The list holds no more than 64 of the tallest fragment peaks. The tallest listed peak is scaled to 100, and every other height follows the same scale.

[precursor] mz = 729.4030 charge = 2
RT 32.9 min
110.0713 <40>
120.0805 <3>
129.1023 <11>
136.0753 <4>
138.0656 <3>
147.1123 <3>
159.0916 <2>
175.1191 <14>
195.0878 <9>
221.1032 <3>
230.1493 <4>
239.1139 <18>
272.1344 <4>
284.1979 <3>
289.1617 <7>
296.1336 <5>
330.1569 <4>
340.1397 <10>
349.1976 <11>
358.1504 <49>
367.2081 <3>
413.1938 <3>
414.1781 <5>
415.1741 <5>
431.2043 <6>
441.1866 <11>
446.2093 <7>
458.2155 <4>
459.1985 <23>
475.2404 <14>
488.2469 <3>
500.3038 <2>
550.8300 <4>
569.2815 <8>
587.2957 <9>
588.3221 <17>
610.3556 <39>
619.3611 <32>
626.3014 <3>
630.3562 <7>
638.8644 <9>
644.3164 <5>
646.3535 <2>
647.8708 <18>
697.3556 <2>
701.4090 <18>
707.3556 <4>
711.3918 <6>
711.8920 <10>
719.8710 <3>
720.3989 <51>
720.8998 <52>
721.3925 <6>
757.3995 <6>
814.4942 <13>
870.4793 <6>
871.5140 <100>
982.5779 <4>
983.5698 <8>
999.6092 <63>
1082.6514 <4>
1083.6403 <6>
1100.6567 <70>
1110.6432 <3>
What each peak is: 175.12 y1 | 289.16 y2 | 475.24 y3 | 588.32 y4 | 701.41 y5 | 814.49 y6 | 871.51 y7 | 999.61 y8 | 500.30 y8 2+ | 1100.66 y9 | 550.83 y9 2+ | 619.36 y10 2+ | 647.87 y11 2+ | 358.15 b3 | 459.20 b4 | 587.30 b5 | 644.32 b6 | 757.40 b7 | 870.48 b8 | 983.57 b9 | 272.13 y2-NH3 | 458.22 y3-NH3 | 982.58 y8-NH3 | 1082.65 y9-H2O | 1083.64 y9-NH3 | 610.36 y10-H2O 2+ | 638.86 y11-H2O 2+ | 340.14 b3-H2O | 441.19 b4-H2O | 569.28 b5-H2O | 626.30 b6-H2O | 330.16 a3 | 431.20 a4 | 720.40 prec-H2O 2+ | 195.09 internal GH | 221.10 internal HT-H2O | 230.15 internal TK | 239.11 internal HT | 284.20 internal GLL | 296.13 internal GHT | 349.20 internal HTK-H2O | 367.21 internal HTK | 110.07 imm. H | 136.08 imm. Y | 159.09 imm. W | 720.90 prec-H2O 2+ M+1
Ranking:
* YGHTKGLLLWNR (prob. 0.99)
Modifications: none | Elemental formula: C68H104N20O16 | Theoretical neutral mass: 1456.7939 Da | Mass error: -1.7 ppm | Explained intensity: 90% | Bond coverage: 11 of 11 | Measured neutral mass: 1456.791 Da | Order not shown by the fragments: none

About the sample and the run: Sample conditions: run type: standard. Note that fragmentation was by HCD. Source: synthetic peptides.